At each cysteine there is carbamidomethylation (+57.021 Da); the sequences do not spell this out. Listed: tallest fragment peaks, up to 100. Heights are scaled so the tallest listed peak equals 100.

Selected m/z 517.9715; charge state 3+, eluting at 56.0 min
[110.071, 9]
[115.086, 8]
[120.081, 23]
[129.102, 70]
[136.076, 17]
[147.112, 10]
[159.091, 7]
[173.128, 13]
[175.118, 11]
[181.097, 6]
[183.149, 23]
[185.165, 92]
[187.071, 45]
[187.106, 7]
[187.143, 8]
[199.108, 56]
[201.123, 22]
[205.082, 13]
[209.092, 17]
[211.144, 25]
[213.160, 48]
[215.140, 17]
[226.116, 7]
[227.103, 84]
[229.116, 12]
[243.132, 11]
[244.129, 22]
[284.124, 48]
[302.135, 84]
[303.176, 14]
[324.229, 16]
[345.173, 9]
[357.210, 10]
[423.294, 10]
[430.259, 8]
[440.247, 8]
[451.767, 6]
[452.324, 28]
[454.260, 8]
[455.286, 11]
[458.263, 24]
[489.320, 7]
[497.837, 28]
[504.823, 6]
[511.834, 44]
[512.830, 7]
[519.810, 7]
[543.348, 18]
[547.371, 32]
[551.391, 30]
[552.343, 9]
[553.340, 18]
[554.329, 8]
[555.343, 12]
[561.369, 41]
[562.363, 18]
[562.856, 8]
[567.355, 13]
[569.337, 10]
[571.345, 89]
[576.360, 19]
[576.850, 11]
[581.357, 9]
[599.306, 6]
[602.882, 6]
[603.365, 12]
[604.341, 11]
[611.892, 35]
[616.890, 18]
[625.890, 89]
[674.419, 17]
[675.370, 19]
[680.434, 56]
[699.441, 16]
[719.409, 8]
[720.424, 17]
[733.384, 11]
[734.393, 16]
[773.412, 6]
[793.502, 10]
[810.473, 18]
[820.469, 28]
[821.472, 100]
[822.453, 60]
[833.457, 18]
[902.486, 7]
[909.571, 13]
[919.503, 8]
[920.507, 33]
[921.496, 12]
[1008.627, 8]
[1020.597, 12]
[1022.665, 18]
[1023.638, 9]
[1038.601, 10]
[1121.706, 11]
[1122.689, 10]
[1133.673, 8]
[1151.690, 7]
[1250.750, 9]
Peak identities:
y2 +EG 205.082
y3 +P 302.135
b2 +KD 244.129
b3 +T 345.173
b4 +I 458.263
b5 +I 571.345
b6 +K 699.441
b8 +PL 909.571
b9 +L 1022.665
b9++ 511.834
b10++ +V 561.369
b11++ +E 625.890
b12++ +P 674.419
y2-H2O 187.071
y3-H2O 284.124
b2-H2O 226.116
b2-NH3 227.103
b4-H2O 440.247
b5-H2O 553.340
b11-H2O++ 616.890
a5 543.348
int PLL 324.229
int PLLV 423.294
int IIKP 452.324
int LLVE 455.286
int PLLVE 552.343
Ranking:
  KDTIIKPLLVEPEG (confidence 99%)
Modifications: none
Molecular formula: C71H122N16O22
Monoisotopic mass: 1550.8920 Da
Precursor mass error: +0.5 ppm
Matched intensity: 37%
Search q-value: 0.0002
Species: Bos taurus

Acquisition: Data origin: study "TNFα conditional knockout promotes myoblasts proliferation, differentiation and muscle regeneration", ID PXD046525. The sample derives from Mus musculus. Sample details: material: primary myoblasts; genotype: floxed control (Tnf flox); time: 2 days differentiation; extract: cytoplasmic protein fraction. Proteins were digested with trypsin. Instrument: Orbitrap Exploris 480; fragmentation: HCD.